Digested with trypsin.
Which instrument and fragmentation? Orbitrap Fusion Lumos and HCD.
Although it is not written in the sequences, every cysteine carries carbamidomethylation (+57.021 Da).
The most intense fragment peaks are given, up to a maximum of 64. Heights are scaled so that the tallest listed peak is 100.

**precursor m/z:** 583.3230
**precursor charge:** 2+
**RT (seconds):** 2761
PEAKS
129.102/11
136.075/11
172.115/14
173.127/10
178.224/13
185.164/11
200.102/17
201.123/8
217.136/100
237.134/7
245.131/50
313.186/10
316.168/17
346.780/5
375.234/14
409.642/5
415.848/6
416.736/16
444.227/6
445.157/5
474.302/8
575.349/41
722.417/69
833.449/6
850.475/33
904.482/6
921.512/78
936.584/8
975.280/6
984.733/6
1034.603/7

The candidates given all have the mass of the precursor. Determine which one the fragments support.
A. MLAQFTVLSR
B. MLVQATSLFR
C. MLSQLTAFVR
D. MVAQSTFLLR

Final answer: A, MLAQFTVLSR.

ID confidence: confident
Assigned peaks: internal-TV-CO at 173.127, internal-AQ at 200.102, internal-TV at 201.123, a2 at 217.136, b2 at 245.131, internal-LAQ at 313.186, b3 at 316.168, y3 at 375.234, y7-H2O(2+) at 416.736, b4 at 444.227, y4 at 474.302, y5 at 575.349, y6 at 722.417, y7-NH3 at 833.449, y7 at 850.475, y8 at 921.512, y9 at 1034.603